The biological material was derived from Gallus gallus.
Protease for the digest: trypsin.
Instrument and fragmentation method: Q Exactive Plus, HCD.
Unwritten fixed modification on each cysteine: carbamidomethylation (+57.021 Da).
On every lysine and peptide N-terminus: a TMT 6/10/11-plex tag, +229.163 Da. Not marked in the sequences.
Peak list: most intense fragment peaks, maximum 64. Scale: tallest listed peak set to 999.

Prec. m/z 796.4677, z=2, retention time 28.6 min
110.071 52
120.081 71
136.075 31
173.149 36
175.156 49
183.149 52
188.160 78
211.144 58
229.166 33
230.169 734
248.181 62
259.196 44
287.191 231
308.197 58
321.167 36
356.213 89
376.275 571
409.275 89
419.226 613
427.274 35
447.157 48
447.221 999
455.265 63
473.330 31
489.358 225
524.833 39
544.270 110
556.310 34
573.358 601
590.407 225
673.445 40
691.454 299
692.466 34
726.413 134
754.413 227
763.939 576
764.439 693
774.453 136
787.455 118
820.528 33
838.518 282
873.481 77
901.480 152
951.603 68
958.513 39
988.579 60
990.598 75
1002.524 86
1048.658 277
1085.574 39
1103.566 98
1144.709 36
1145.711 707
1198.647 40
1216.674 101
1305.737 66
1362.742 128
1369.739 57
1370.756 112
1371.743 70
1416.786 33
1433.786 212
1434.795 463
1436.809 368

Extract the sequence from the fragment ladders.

The 2+ precursor ion, m/z 796.4677, has neutral mass 1590.921 Da.

Series: y; read from: C-terminus; start: water plus a proton (19.018):
y1 376.275: +357.257 = K(+229.16)
y2 489.358: +113.083 = L/I
y3 590.407: +101.049 = T
y4 691.454: +101.047 = T
y5 838.518: +147.064 = F
y6 951.603: +113.085 = L/I
y7 1048.658: +97.055 = P
y8 1145.711: +97.053 = P
y9 1305.737: +160.026 = C(+57.02)
Remaining mass between the last y ion and MH+: 286.19 = G with the terminal +229.16

Starting from a proton (1.007), the b series reads from the N-terminus:
b1 287.191: +286.184 = G with the terminal +229.16
b2 447.221: +160.030 = C(+57.02)
b3 544.270: +97.049 = P
b5 754.413: +210.143 = possibly L/I + P (order not shown)
b6 901.480: +147.067 = F
b7 1002.524: +101.044 = T
b8 1103.566: +101.042 = T
From: last b ion; to: whole peptide (MH+ - H2O); difference: 470.35 = possibly K(+229.16) + L/I (order not shown)

The sequence assigned to this spectrum is GCPPLFTTLK, and its computed mass is 1590.921 Da. These steps cannot tell L from I.

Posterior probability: 99%
Explained peaks:
y1	376.275
y2	489.358
y3	590.407
y4	691.454
y5	838.518
y6	951.603
y7	1048.658
y7(2+)	524.833
y8	1145.711
y8(2+)	573.358
y9	1305.737
b1	287.191
b2	447.221
b3	544.270
b5	754.413
b6	901.480
b7	1002.524
b8	1103.566
y4-H2O	673.445
b9-H2O	1198.647
a1	259.196
a2	419.226
a5	726.413
a6	873.481
parent-H2O(2+)	787.455
internal-PL-CO	183.149
internal-PL	211.144
internal-PPL	308.197
internal-PPLF	455.265
internal-PPLFT	556.310
immonium F	120.081
whole tag	230.169